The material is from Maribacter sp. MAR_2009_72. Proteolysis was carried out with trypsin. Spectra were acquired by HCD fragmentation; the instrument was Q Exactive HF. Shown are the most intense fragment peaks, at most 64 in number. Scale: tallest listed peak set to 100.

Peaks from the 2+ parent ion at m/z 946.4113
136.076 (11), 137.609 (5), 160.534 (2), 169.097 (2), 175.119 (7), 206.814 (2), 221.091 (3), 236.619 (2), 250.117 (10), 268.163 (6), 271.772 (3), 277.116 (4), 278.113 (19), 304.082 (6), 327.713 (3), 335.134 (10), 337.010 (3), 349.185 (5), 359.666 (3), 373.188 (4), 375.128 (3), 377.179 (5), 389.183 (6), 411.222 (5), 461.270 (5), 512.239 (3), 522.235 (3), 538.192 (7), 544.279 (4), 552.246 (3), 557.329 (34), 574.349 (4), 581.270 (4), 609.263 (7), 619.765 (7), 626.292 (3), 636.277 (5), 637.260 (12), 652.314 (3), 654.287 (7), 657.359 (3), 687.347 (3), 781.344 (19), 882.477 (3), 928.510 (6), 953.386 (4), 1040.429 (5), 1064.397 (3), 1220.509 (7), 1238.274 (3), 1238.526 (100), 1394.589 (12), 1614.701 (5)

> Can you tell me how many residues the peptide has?
The peptide is 17 residues long.

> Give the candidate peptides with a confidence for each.
1. NYGYGVPTSGDAEQYDR [99%]

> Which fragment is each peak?
m/z 175.119: y1
m/z 581.270: y4
m/z 781.344: y6
m/z 953.386: y8
m/z 1040.429: y9
m/z 1238.526: y11
m/z 619.765: y11++
m/z 1614.701: y15
m/z 278.113: b2
m/z 335.134: b3
m/z 654.287: b6
m/z 1220.509: y11-H2O
m/z 538.192: b5-NH3
m/z 636.277: b6-H2O
m/z 637.260: b6-NH3
m/z 250.117: a2
m/z 626.292: a6
m/z 221.091: internal-YG
m/z 377.179: internal-GYGV
m/z 136.076: imm. Y